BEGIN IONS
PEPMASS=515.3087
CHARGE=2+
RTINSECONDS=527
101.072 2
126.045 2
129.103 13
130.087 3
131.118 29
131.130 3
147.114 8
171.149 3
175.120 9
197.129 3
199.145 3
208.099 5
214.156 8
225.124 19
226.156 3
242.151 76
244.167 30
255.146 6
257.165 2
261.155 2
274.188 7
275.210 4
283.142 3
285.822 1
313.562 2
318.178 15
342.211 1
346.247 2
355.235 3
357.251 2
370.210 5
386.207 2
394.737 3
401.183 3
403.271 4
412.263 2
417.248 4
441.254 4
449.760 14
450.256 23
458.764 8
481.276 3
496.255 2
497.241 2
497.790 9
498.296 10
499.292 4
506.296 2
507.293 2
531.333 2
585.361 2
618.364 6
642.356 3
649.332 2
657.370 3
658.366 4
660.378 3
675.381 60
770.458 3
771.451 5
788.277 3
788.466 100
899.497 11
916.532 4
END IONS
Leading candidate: LQIGSQGAKK [99%]
Modified residues: none
Calculated mass: 1028.5978 Da
Backbone bonds with an ion: 9 of 9
Protein: Conserved hypothetical archaeal protein (MMP1586, Q6LWW8)
Position in protein: 67-76
Explained peaks: 147.11 y(1), 275.21 y(2), 346.25 y(3), 403.27 y(4), 531.33 y(5), 618.36 y(6), 675.38 y(7), 788.47 y(8), 394.74 y(8)++, 916.53 y(9), 458.76 y(9)++, 242.15 b(2), 355.24 b(3), 412.26 b(4), 499.29 b(5), 129.10 y(1)-H2O, 130.09 y(1)-NH3, 657.37 y(7)-H2O, 658.37 y(7)-NH3, 770.46 y(8)-H2O, 771.45 y(8)-NH3, 899.50 y(9)-NH3, 449.76 y(9)-H2O++, 450.26 y(9)-NH3++, 225.12 b(2)-NH3, 481.28 b(5)-H2O, 214.16 a(2), 506.30 p-H2O++, 257.17 GAK internal, 386.21 QIGS internal, 101.07 imm(Q)

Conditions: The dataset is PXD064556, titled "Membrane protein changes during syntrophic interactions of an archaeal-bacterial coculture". Species listed for the study: Nitratidesulfovibrio vulgaris str. Hildenborough and Methanococcus maripaludis S2. Protein cleavage by trypsin. The instrument was Orbitrap Exploris 480, and the fragmentation method was HCD.